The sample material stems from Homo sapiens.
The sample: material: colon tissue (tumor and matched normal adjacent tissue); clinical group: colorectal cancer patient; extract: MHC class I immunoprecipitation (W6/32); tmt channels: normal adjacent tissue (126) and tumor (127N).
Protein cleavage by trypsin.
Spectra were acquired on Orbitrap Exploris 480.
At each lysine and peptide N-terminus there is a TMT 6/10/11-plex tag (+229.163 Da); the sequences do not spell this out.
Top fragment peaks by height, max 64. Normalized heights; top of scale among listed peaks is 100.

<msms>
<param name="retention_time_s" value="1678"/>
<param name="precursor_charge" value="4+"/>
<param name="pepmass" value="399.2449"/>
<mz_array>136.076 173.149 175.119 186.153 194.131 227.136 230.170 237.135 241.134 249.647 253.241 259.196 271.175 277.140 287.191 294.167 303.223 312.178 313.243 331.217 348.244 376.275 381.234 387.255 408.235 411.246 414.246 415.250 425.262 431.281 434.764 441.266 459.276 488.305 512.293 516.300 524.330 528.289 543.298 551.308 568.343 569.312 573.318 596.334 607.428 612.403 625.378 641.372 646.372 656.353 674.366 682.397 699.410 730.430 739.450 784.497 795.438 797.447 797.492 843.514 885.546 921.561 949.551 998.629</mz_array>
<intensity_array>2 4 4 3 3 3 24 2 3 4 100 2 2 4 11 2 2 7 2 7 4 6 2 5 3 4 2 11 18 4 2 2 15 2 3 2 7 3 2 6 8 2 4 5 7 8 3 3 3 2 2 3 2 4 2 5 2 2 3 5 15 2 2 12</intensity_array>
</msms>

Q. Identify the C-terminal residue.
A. That is lysine (K).

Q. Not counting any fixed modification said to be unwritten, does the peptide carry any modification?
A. No modification to report.

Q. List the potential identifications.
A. TQHIQQPRK (very high)

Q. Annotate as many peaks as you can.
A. [(230.17, "tag ion"), (459.28, "b2"), (885.55, "y5"), (998.63, "y6"), (612.40, "y3-NH3"), (568.34, "y7^2+"), (331.22, "b1"), (376.28, "y1"), (596.33, "b3"), (431.28, "a2"), (441.27, "b2-H2O"), (303.22, "a1"), (434.76, "y5-NH3^2+")]

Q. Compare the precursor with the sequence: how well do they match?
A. The theoretical m/z is 399.2452, which gives an error of -0.7 ppm.

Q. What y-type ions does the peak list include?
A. y1, y5, y6 and y7.

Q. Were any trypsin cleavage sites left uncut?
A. 1 (after R8).

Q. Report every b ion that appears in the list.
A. b1, b2 and b3.